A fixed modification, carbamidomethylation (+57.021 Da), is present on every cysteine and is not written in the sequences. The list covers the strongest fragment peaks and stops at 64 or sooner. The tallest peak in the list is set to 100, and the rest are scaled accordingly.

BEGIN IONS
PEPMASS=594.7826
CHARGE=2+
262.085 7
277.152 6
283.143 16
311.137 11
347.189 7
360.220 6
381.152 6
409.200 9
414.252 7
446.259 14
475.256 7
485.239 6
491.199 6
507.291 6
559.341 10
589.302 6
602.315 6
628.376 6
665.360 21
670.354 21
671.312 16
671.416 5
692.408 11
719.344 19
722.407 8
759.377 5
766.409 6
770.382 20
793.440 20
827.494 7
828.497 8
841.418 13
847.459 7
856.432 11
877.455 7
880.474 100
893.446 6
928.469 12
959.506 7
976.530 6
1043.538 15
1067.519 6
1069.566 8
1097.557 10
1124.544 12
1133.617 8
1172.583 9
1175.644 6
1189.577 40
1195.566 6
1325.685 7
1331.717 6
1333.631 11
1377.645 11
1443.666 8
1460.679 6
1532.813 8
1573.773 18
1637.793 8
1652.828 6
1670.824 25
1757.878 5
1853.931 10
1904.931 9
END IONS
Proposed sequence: GGM[+15.9949]AWYFVNK (high)
Modifications: oxidation on M3
Formula: C56H77N13O14S
Calculated mass: 1187.5434 Da
Bond coverage: 5 of 9
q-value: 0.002
Taxon: Mus musculus
Termini: one end was not made by the enzyme
Residues the ladder does not order: G1-M3, V8-K10
Labelled peaks: 360.220 [y3], 507.291 [y4], 670.354 [y5], 856.432 [y6], 262.085 [b3]

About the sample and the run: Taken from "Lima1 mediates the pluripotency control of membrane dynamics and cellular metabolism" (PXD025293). The biological material was derived from Mus musculus. Experimental condition: treatment: proximity-dependent biotinylation of Lima1 interactors; extract: anti-biotin antibody enrichment of biotinylated peptides. enzyme=trypsin. Measured on timsTOF Pro. These are deconvoluted peaks, so an ion of higher charge, the precursor included, can appear at its 1+ m/z.